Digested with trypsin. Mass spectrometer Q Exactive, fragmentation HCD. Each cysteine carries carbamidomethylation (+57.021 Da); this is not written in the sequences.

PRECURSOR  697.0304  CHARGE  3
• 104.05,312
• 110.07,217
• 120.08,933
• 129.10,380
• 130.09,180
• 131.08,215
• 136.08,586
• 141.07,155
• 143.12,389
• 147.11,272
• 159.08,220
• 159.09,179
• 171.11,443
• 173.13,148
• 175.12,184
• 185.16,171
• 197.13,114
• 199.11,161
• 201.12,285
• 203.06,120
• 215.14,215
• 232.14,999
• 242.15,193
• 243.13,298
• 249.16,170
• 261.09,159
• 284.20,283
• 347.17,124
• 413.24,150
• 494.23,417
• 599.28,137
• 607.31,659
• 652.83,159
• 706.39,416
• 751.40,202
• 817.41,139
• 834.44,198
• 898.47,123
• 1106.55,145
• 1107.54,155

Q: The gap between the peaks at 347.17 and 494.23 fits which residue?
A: The spacing comes out at 147.06. That corresponds to phenylalanine (F), residue mass 147.07.

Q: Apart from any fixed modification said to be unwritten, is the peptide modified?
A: No modification to report.

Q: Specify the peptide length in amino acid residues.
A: The peptide is 20 residues long.

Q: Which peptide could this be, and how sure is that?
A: GLLELAGMPTSGQQVLFDGR
Posterior probability: 99%

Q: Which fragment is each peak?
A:
y1: 175.12
y2: 232.14
y3: 347.17
y4: 494.23
y5: 607.31
y6: 706.39
y7: 834.44
y10: 1106.55
y12++: 652.83
b2: 171.11
b3: 284.20
b4: 413.24
y7-NH3: 817.41
a2: 143.12
int PT: 199.11
int LE-CO: 215.14
int LAG: 242.15
int LE: 243.13
int PTSGQQ: 599.28
imm M: 104.05
imm F: 120.08

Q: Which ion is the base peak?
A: Assignment for m/z 232.14: y2, i.e. the last 2 residues (GR), charge 1+.

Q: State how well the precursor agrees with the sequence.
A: The deviation from the calculated m/z of 697.0297 is +1.0 ppm.

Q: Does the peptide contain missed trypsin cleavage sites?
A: Missed cleavages: none.

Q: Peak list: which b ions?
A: b2, b3 and b4.